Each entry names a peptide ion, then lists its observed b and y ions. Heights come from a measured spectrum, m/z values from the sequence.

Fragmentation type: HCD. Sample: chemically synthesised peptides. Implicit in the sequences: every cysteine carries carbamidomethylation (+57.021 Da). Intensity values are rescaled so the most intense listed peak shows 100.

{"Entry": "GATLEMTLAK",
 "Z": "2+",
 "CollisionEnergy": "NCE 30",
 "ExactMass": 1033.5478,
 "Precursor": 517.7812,
 "mass": [129.066, 147.113, 218.150, 230.114, 331.234, 343.198, 403.228, 432.282, 453.752, 563.322, 692.365, 805.449, 906.496],
 "abundance": [9, 12, 12, 24, 8, 2, 5, 12, 3, 32, 100, 41, 17],
 "assignment": ["b2", "y1", "y2", "b3", "y3", "b4", "y7++", "y4", "y8++", "y5", "y6", "y7", "y8"]}

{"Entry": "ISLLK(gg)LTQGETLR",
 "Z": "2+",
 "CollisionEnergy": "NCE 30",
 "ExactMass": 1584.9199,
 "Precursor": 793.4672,
 "mass": [175.119, 201.123, 288.203, 314.207, 389.251, 427.292, 518.293, 575.315, 580.325, 636.867, 669.429, 693.409, 703.373, 736.925, 782.513, 804.421, 883.561, 917.505, 1011.620, 1159.643, 1272.727, 1385.811, 1472.843],
 "abundance": [9, 12, 5, 19, 10, 8, 4, 32, 22, 27, 21, 18, 25, 20, 13, 80, 4, 100, 3, 56, 14, 3, 2],
 "assignment": ["y1", "b2", "y2", "b3", "y3", "b4", "y4", "y5", "y9++", "y10++", "b5", "y11++", "y6", "y12++", "b6", "y7", "b7", "y8", "b8", "y9", "y10", "y11", "y12"]}

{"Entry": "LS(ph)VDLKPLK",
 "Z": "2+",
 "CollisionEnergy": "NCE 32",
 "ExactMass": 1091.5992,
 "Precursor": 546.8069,
 "mass": [147.113, 260.197, 281.090, 299.718, 357.250, 406.766, 485.345, 490.265, 495.185, 598.429, 713.456, 812.524, 979.522],
 "abundance": [35, 6, 7, 7, 100, 7, 32, 3, 3, 48, 77, 13, 3],
 "assignment": ["y1", "y2", "b2", "y5++", "y3", "y7++", "y4", "y8++", "b4", "y5", "y6", "y7", "y8"]}

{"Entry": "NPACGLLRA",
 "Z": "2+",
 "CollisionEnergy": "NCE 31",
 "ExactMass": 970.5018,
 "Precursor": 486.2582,
 "mass": [212.103, 246.156, 283.140, 345.192, 359.240, 429.237, 472.324, 529.346, 689.376, 760.413],
 "abundance": [20, 14, 8, 5, 21, 40, 20, 45, 100, 53],
 "assignment": ["b2", "y2", "b3", "y6++", "y3", "y8++", "y4", "y5", "y6", "y7"]}

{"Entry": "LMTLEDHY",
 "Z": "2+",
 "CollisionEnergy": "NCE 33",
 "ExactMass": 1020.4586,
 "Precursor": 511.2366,
 "mass": [182.081, 245.132, 319.140, 346.180, 434.167, 563.210, 676.294, 777.341, 908.382],
 "abundance": [20, 19, 41, 8, 24, 27, 24, 100, 24],
 "assignment": ["y1", "b2", "y2", "b3", "y3", "y4", "y5", "y6", "y7"]}

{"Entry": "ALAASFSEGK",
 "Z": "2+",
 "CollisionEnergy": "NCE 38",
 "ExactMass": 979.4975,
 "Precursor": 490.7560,
 "mass": [147.113, 185.128, 204.134, 256.166, 333.177, 420.209, 567.277, 654.309, 725.346, 796.384],
 "abundance": [6, 100, 45, 26, 19, 41, 14, 24, 19, 32],
 "assignment": ["y1", "b2", "y2", "b3", "y3", "y4", "y5", "y6", "y7", "y8"]}

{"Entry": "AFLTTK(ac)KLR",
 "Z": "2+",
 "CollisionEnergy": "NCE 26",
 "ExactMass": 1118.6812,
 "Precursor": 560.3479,
 "mass": [175.119, 219.113, 288.203, 332.197, 344.229, 394.753, 416.298, 433.245, 451.295, 524.829, 586.404, 687.451, 704.398, 788.499, 832.493, 901.583, 945.577],
 "abundance": [12, 61, 11, 18, 3, 35, 11, 6, 100, 40, 16, 39, 2, 93, 1, 64, 8],
 "assignment": ["y1", "b2", "y2", "b3", "y5++", "y6++", "y3", "b4", "y7++", "y8++", "y4", "y5", "b6", "y6", "b7", "y7", "b8"]}

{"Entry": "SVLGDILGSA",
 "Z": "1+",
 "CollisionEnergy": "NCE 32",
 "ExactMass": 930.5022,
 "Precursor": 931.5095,
 "mass": [187.108, 234.108, 300.192, 347.193, 357.213, 472.240, 585.324, 698.408],
 "abundance": [43, 9, 35, 10, 10, 100, 45, 9],
 "assignment": ["b2", "y3", "b3", "y4", "b4", "b5", "b6", "b7"]}

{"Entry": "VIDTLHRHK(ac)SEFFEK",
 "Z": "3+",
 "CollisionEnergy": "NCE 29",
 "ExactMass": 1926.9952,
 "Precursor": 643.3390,
 "mass": [147.113, 213.160, 276.155, 328.187, 423.224, 429.234, 547.269, 570.292, 571.825, 615.341, 625.320, 679.862, 693.849, 750.391, 753.397, 786.367, 800.915, 826.931, 835.478, 858.429, 891.452, 914.971, 956.472, 1093.531],
 "abundance": [12, 14, 5, 4, 5, 4, 2, 6, 4, 1, 9, 8, 23, 11, 12, 8, 20, 8, 1, 100, 11, 22, 4, 3],
 "assignment": ["y1", "b2", "y2", "b3", "y3", "b4", "y8++", "y4", "b9++", "b10++", "y9++", "b11++", "y10++", "y11++", "b12++", "y6", "y12++", "b13++", "b7", "y13++", "b14++", "y14++", "y7", "y8"]}

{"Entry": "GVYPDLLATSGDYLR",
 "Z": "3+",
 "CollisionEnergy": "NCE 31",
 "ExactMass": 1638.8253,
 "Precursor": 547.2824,
 "mass": [157.097, 175.119, 288.203, 320.160, 451.266, 566.293, 623.315, 660.843, 710.347, 742.375, 811.394, 882.432, 995.516, 1108.600, 1223.627],
 "abundance": [71, 58, 38, 29, 75, 38, 79, 12, 33, 12, 62, 100, 46, 12, 12],
 "assignment": ["b2", "y1", "y2", "b3", "y3", "y4", "y5", "y12++", "y6", "y13++", "y7", "y8", "y9", "y10", "y11"]}

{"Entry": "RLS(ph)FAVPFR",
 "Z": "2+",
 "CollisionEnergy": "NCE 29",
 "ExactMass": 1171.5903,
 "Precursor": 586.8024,
 "mass": [175.119, 270.192, 322.187, 419.240, 518.309, 589.346, 655.296, 736.414, 754.365, 903.412],
 "abundance": [57, 30, 11, 100, 20, 25, 19, 62, 58, 15],
 "assignment": ["y1", "b2", "y2", "y3", "y4", "y5", "b5", "y6", "b6", "y7"]}

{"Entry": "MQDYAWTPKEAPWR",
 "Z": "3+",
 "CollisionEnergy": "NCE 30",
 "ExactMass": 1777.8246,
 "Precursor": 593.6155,
 "mass": [175.119, 260.106, 375.133, 393.716, 442.243, 458.251, 492.767, 529.288, 585.806, 621.325, 658.331, 702.857, 760.370, 786.426, 824.399, 883.478, 984.526, 1170.605, 1241.643],
 "abundance": [10, 25, 12, 1, 31, 12, 22, 16, 17, 27, 13, 32, 100, 7, 35, 92, 30, 11, 3],
 "assignment": ["y1", "b2", "b3", "y6++", "y7++", "y3", "y8++", "y4", "y9++", "y10++", "y5", "y11++", "y12++", "y6", "y13++", "y7", "y8", "y9", "y10"]}